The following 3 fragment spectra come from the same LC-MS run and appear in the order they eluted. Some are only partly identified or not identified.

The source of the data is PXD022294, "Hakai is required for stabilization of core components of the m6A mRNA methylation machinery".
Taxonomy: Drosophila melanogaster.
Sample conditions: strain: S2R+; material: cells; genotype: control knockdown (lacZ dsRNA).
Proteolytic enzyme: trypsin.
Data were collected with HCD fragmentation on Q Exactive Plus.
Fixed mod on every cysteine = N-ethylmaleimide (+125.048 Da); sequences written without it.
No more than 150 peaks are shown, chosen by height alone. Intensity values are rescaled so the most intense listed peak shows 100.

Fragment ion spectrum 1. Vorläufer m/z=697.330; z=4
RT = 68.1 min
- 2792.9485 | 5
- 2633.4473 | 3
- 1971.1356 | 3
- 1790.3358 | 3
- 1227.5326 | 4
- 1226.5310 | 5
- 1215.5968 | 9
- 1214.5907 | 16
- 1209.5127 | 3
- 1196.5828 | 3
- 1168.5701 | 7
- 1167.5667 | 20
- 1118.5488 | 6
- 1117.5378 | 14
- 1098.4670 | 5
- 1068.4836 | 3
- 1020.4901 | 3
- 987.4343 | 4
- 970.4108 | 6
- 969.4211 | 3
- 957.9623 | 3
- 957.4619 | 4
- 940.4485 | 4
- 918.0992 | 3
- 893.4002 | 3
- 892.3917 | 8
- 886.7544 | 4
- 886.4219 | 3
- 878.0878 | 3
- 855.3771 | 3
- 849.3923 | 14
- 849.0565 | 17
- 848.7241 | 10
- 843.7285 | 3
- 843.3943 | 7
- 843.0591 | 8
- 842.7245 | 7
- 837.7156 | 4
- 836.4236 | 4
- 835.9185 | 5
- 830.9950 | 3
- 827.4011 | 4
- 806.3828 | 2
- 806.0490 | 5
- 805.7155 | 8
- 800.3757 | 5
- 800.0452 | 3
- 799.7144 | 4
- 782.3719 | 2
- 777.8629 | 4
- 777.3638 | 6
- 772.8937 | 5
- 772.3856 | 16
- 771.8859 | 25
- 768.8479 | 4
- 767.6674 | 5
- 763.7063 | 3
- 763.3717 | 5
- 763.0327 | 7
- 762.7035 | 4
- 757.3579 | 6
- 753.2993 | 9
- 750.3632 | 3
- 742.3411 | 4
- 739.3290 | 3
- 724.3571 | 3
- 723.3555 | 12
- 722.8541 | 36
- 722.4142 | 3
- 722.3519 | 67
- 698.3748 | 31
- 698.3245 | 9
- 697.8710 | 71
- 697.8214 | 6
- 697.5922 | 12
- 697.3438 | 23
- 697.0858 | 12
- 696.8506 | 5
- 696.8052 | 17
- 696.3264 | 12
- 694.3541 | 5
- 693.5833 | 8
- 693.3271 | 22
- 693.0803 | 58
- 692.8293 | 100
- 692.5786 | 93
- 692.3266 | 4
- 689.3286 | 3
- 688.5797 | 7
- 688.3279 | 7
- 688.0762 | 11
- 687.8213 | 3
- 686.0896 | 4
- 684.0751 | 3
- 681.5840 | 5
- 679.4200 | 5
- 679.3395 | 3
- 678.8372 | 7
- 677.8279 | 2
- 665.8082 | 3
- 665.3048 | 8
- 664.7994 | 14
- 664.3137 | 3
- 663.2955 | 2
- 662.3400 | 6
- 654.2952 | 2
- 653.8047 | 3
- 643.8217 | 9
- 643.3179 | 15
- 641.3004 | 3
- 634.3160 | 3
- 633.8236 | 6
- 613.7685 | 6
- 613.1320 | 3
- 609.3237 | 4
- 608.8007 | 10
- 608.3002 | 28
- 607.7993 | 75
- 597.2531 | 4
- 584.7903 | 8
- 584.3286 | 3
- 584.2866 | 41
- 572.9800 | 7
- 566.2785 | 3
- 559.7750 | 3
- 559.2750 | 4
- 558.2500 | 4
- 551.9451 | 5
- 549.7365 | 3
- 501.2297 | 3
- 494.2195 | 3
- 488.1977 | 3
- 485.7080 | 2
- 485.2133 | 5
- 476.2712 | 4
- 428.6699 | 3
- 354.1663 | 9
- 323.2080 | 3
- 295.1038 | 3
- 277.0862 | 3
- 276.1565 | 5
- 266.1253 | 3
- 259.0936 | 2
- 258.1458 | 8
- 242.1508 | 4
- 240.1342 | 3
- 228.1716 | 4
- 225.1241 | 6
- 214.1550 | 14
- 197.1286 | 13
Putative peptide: QLEEDKEDQQVSAAPPKDDGETVEK at M+1
Confidence in the match: 0.99
Close rivals: none close
Mods: none
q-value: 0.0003
Protein match: Protein lava lamp (lva, Q8MSS1)
Peak identities:
214.16,a2
225.12,b2-NH3
240.13,AAP internal
242.15,b2
258.15,y2-H2O
259.09,EE internal
276.16,y2
323.21,PPK internal
354.17,b3-NH3
476.27,y4
485.21,b8-H2O^2
485.71,b8-NH3^2
488.20,DKED internal
494.22,b8^2
501.23,KEDQ internal
549.74,b9-NH3^2
558.25,b9^2
559.28,y10^2
559.78,y10^2 iso1
597.25,b5-H2O
607.80,y11^2
608.30,y11^2 iso1
608.80,y11^2 iso2
613.77,b10-NH3^2
634.32,y12-H2O^2
643.32,y12^2
643.82,y12^2 iso1
662.34,y6
663.30,b11-NH3^2
678.84,y13^2
679.34,y13^2 iso1
692.58,p-H2O^4
692.83,p-NH3^4
693.08,p-NH3^4 iso1
693.33,p-NH3^4 iso2
693.58,p-NH3^4 iso3
697.09,p^4
722.35,y14^2
722.85,y14^2 iso1
723.36,y14^2 iso2
742.34,b13-NH3^2
762.70,y21^3
763.03,y21^3 iso1
763.37,y21^3 iso2
763.71,y21^3 iso3
771.89,y15^2
772.39,y15^2 iso1
772.89,y15^2 iso2
777.36,y7
805.72,y22^3
806.05,y22^3 iso1
806.38,y22^3 iso2
827.40,y16-NH3^2
835.92,y16^2
836.42,y16^2 iso1
848.72,y23^3
849.06,y23^3 iso1
849.39,y23^3 iso2
855.38,b7-NH3
886.42,y24^3
886.75,y24^3 iso1
892.39,y8
893.40,y8 iso1
957.46,y18^2
957.96,y18^2 iso1
969.42,b8-H2O
970.41,b8-NH3
987.43,b8
1020.49,y9
1098.47,b9-NH3
1117.54,y10
1118.55,y10 iso1
1196.58,y11-H2O
1214.59,y11
1215.60,y11 iso1
1226.53,b10-NH3
1227.53,b10-NH3 iso1

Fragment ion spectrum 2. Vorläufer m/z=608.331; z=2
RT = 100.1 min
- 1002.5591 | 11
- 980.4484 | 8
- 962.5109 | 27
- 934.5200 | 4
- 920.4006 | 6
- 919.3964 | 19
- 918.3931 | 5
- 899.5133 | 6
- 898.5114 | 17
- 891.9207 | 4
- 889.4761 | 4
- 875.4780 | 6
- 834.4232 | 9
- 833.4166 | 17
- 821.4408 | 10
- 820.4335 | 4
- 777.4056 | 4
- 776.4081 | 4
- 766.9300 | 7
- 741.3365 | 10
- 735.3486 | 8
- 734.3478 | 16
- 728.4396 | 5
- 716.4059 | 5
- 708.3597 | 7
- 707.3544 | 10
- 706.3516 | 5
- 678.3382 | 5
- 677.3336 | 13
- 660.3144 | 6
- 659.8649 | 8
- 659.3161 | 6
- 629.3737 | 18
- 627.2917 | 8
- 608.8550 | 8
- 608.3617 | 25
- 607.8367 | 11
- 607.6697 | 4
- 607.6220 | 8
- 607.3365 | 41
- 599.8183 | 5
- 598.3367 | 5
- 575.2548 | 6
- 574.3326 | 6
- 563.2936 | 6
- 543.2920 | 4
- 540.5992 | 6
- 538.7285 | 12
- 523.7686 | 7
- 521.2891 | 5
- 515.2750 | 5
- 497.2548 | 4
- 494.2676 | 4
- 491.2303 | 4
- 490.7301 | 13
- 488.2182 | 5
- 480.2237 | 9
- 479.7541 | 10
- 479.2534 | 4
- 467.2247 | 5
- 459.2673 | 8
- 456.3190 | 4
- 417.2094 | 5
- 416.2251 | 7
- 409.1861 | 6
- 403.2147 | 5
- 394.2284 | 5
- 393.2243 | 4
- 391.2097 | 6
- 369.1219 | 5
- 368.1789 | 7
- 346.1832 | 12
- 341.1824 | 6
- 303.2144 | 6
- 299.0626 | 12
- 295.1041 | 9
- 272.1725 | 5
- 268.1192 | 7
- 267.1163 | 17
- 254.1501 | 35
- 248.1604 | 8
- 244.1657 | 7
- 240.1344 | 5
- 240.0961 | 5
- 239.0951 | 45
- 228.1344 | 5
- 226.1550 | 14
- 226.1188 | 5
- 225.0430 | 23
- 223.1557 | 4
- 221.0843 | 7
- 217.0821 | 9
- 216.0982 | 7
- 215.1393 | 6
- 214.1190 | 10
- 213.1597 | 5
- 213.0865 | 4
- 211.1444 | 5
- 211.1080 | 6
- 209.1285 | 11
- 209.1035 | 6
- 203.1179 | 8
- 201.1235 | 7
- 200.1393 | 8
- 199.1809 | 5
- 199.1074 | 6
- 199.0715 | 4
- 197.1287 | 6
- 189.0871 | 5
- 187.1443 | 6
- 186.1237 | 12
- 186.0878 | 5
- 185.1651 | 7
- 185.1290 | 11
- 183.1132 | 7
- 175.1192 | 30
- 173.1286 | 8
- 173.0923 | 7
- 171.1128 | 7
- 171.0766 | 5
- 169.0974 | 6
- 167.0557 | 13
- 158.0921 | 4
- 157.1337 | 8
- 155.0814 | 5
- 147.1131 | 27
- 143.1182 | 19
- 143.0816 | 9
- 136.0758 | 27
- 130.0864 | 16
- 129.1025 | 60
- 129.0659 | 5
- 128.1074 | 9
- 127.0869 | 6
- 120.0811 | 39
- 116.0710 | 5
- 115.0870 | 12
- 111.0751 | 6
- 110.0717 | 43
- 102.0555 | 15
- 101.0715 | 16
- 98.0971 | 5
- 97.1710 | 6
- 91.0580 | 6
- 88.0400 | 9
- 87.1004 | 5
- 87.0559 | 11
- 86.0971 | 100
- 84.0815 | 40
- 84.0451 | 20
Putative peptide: (+26)-VQSM(ox)VGIIGNR
Confidence in the match: 0.65
Close rivals: none close
Peak identities:
84.05,imm. Q-NH3
86.10,imm. L/I
87.06,imm. N
87.10,imm. L/I iso1
98.10,a1
101.07,imm. Q
158.09,y1-NH3
175.12,y1
226.16,a2
254.15,b2
341.18,b3
346.18,y3
459.27,y4
488.22,b4
599.82,p-NH3^2
629.37,y6
728.44,y7
875.48,y8
898.51,y9-CH4SO
899.51,y9-CH4SO iso1
962.51,y9

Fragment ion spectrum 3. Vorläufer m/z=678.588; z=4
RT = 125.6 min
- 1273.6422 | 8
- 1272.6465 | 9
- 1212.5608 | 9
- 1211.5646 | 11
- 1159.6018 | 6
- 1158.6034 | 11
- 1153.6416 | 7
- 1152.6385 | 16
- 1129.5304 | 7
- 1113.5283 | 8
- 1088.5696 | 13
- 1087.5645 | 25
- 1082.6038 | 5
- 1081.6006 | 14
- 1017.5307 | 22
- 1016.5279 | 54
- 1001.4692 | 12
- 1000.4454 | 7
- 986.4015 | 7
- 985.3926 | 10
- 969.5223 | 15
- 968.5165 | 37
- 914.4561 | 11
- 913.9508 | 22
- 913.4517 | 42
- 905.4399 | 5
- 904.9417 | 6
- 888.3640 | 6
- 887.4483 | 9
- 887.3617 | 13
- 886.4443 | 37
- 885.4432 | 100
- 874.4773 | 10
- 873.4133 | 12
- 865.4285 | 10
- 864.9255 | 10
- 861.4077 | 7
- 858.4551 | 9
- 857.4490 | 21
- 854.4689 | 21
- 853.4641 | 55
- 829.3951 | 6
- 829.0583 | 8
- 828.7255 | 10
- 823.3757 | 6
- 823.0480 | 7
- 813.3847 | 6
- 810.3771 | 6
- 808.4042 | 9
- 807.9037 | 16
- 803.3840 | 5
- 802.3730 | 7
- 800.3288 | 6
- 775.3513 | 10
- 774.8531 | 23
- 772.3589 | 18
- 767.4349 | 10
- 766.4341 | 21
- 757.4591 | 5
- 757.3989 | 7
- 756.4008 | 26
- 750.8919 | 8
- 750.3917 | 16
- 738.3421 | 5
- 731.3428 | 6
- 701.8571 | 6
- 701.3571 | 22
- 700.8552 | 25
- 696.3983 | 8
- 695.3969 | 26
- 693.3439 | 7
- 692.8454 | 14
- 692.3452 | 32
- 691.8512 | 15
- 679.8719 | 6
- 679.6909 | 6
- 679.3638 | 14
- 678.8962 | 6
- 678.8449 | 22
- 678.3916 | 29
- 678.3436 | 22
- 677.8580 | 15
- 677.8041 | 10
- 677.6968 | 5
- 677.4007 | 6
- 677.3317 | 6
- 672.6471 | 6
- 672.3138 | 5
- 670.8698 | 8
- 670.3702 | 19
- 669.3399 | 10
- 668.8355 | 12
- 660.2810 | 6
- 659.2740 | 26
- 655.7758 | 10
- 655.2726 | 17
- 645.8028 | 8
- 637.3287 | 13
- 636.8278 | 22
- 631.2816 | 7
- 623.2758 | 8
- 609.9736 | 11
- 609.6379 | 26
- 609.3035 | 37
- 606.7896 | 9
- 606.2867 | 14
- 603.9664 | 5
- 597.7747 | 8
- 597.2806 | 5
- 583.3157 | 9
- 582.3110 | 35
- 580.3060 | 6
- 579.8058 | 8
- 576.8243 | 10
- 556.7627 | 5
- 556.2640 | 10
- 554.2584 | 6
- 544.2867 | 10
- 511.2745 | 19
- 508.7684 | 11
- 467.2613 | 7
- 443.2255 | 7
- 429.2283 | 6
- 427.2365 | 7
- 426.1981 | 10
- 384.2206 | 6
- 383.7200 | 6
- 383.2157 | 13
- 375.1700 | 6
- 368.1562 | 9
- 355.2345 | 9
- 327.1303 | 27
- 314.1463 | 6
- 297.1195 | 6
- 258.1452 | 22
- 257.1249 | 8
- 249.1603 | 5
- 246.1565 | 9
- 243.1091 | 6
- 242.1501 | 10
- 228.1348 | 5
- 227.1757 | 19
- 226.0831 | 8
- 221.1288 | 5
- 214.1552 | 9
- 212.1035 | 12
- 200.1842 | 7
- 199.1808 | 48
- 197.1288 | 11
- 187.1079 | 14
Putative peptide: IIGRDSNEPNDVQNAAYSALAQHAR at M+1
Confidence in the match: 0.99
Close rivals: none close
Mods: none
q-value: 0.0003
Protein match: Proteasome-associated protein ECM29 homolog (CG8858, Q9V677)
Peak identities:
199.18,a2
200.18,a2 iso1
212.10,PN internal
227.18,b2
228.13,VQ internal
243.11,QN internal
246.16,y2
257.12,NAA internal
314.15,QNA internal
327.13,PND internal
383.22,y3
384.22,y3 iso1
426.20,PNDV internal
427.24,y8^2
443.23,b8^2
508.77,y9^2
511.27,y4
544.29,y10^2
554.26,PNDVQ internal
579.81,y11^2
580.31,y11^2 iso1
582.31,y5
583.32,y5 iso1
597.28,b11-H2O^2
597.77,b11-NH3^2
606.29,b11^2
606.79,b11^2 iso1
609.30,y17^3
609.64,y17^3 iso1
609.97,y17^3 iso2
636.83,y12^2
637.33,y12^2 iso1
678.34,p^4
691.85,y13-H2O^2
692.35,y13-NH3^2
692.85,y13-NH3^2 iso1
693.34,y13-NH3^2 iso2
695.40,y6
696.40,y6 iso1
700.86,y13^2
701.36,y13^2 iso1
701.86,y13^2 iso2
750.39,y14^2
750.89,y14^2 iso1
756.40,b7
757.40,b7 iso1
766.43,y7
767.43,y7 iso1
807.90,y15^2
808.40,y15^2 iso1
828.73,y23^3
829.06,y23^3 iso1
829.40,y23^3 iso2
853.46,y8
854.47,y8 iso1
857.45,a8
858.46,a8 iso1
864.93,y16^2
865.43,y16^2 iso1
885.44,b8
886.44,b8 iso1
887.45,b8 iso2
904.94,y17-NH3^2
905.44,y17-NH3^2 iso1
913.45,y17^2
913.95,y17^2 iso1
914.46,y17^2 iso2
1016.53,y9
1017.53,y9 iso1
1087.56,y10
1088.57,y10 iso1
1158.60,y11
1159.60,y11 iso1
1211.56,b11
1212.56,b11 iso1
1272.65,y12
1273.64,y12 iso1